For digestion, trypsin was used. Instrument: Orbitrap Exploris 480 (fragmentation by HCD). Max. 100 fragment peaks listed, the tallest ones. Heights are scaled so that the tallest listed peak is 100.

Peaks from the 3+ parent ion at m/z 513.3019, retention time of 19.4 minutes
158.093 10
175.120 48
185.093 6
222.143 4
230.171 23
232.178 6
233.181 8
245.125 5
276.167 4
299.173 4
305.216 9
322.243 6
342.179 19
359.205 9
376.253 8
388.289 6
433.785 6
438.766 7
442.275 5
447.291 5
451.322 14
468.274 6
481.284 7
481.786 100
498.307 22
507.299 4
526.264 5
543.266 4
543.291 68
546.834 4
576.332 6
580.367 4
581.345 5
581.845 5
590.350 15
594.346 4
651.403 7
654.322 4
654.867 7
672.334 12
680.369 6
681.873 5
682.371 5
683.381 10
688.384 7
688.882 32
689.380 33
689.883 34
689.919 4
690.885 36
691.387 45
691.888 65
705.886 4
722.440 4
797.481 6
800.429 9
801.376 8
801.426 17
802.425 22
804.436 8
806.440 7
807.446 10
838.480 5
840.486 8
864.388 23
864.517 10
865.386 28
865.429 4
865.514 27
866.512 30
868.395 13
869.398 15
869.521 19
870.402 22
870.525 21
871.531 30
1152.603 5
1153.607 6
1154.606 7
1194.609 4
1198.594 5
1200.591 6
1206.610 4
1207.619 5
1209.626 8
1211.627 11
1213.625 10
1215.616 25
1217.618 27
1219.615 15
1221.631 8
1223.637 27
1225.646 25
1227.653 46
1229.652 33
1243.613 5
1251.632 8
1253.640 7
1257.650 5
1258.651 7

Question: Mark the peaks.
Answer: 175.120 [y1], 359.205 [y3], 543.291 [y5], 672.334 [y6], 801.376 [y7], 433.785 [b2 2+], 498.307 [b3 2+], 546.834 [b4 2+], 590.350 [b5 2+], 158.093 [y1-NH3], 245.125 [y2-NH3], 342.179 [y3-NH3], 526.264 [y5-NH3], 654.322 [y6-H2O], 581.345 [b5-H2O 2+], 507.299 [precursor-H2O 3+], 305.216 [whole tag], 581.845 [b5-H2O 2+ iso1]

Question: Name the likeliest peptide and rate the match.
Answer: (+304.21)-K(+304.21)EEPSPSR, almost certain, 99%

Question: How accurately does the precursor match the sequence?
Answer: We calculate m/z 513.2992, so the error is +5.3 ppm.

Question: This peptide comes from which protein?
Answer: Adenylyl cyclase-associated protein 2 (Cap2, Q9CYT6), residues 253 to 260.

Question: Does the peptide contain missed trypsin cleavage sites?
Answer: Missed after K1; count 1.

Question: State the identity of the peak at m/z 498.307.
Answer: The m/z 498.307 peak is b3 2+, meaning the first 3 residues (KEE), charge 2+.